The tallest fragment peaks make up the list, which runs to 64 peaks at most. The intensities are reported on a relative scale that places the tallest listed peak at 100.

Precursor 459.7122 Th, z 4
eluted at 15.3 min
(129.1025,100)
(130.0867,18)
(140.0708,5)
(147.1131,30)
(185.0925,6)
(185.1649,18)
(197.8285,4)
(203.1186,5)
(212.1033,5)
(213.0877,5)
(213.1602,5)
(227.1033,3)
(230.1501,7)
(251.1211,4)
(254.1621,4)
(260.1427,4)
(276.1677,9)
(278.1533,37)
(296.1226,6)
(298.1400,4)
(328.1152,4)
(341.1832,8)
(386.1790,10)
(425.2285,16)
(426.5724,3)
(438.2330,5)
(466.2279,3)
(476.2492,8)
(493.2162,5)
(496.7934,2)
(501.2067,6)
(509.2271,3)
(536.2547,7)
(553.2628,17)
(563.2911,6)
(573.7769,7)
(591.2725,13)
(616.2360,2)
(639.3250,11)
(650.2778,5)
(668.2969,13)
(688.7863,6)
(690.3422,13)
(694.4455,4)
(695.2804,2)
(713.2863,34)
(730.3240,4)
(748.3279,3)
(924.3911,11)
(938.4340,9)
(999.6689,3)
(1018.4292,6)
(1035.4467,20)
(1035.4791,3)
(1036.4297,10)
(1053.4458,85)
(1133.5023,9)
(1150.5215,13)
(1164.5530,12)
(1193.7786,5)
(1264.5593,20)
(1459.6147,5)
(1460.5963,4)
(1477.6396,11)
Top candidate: ETKPDDNRDPNEFMK
Est. probability: 90%
Competing matches: none in contention
Formula: C76H118N22O29S; Protein: Uncharacterized protein (SMACR_00634, A0A8S8ZTG5); Residues: 642-656; Species: Sordaria macrospora; Precursor neutral mass: 1834.820 Da
Interpreted peaks:
  129.1025 y1-H2O
  1053.4458 b9-H2O
  278.1533 y2
  713.2863 internal PDDNRD
  147.1131 y1
  1264.5593 b11-H2O
  130.0867 y1-NH3
  553.2628 b5-H2O
  425.2285 y3
  668.2969 y5
  1150.5215 y9
  1477.6396 y12
  386.1790 internal DNR
  938.4340 b8-H2O
  1133.5023 y9-NH3
  341.1832 b3-H2O
  536.2547 y4-H2O
  230.1501 internal TK
  501.2067 internal DDNR
  1459.6147 y12-H2O
  438.2330 b4-H2O
  213.0877 b2-H2O
  493.2162 y12^3
  212.1033 internal PN
  730.3240 y12-H2O^2
  260.1427 y2-H2O
  1460.5963 y12-NH3
  328.1152 internal PDD
  748.3279 y6-NH3

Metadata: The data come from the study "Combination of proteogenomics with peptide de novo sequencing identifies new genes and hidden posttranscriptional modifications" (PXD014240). In terms of species, the sample is from Sordaria macrospora. Recorded for this sample: strain: R19027 (wild type); genotype: wild type; genome: PRJNA391581; material: mycelium; time: 7 days; medium: BMM liquid medium; method: trypsin digestion, pH 8. Cleavage enzyme: trypsin.